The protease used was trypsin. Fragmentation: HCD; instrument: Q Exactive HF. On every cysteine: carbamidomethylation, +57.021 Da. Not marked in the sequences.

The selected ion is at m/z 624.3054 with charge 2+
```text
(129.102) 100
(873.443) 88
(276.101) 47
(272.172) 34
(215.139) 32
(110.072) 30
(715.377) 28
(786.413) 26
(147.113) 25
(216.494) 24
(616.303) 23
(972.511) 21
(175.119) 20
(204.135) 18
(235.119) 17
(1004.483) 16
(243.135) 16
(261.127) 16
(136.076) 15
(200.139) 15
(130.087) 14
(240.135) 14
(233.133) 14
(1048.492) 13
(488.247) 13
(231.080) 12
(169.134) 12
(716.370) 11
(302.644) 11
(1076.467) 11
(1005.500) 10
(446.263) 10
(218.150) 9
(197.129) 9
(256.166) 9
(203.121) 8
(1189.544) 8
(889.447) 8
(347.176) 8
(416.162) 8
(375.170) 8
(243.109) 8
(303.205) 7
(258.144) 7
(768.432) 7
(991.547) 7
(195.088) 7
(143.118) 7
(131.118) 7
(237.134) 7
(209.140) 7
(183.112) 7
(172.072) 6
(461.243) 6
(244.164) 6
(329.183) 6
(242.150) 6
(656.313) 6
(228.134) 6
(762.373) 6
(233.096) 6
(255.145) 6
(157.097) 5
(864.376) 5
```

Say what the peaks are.
175.119	y1 +R
272.172	y2 +P
488.247	y4 +SE
616.303	y5 +Q
715.377	y6 +V
786.413	y7 +A
873.443	y8 +S
972.511	y9 +V
276.101	b3 +SGM
375.170	b4 +V
255.145	y2-17
347.176	a4
240.135	internal VSA-18
258.144	internal VSA

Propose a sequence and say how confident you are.
SGMVSAVQSEPR - very high

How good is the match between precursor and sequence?
Using the theoretical m/z of 624.3061, one obtains an error of -1.1 ppm.

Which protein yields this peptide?
Peroxidase (LOC100837890, I1HZ46), residues 46 to 57.

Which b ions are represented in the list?
b3 and b4.

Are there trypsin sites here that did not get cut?
No missed sites.